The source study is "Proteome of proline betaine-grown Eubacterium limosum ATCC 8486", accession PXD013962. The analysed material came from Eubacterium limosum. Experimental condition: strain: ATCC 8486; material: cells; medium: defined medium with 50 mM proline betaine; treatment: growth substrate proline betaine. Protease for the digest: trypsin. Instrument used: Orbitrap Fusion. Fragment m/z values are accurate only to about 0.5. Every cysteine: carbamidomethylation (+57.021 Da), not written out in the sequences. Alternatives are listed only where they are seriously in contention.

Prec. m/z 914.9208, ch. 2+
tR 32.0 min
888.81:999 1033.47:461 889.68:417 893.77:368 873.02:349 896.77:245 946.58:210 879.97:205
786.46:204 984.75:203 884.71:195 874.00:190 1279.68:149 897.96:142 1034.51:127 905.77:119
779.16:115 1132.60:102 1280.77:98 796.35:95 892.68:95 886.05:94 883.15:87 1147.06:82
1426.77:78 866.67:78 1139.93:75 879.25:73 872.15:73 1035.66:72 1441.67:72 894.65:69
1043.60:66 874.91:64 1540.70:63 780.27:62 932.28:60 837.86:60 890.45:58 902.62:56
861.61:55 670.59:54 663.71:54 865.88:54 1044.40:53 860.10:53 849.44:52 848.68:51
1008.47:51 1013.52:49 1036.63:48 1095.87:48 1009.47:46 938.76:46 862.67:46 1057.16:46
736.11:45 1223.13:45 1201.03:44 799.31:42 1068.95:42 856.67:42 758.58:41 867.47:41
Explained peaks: 786.46: y7, 946.58: y8, 1033.47: y9, 1132.60: y10, 1279.68: y11, 1426.77: y12, 796.35: b7, 1043.60: b9, 1441.67: b12, 1540.70: b13, 905.77: p-18^2+, 1034.51: y9 M+1, 1044.40: b9 M+1, 1280.77: y11 M+1
Assignment: NNSSFFVSCPDWVAAK, 0.99
Mass error: +1.1 ppm | Explained intensity: 25% | Bond coverage: 8 of 15 | Neutral mass: 1827.827 Da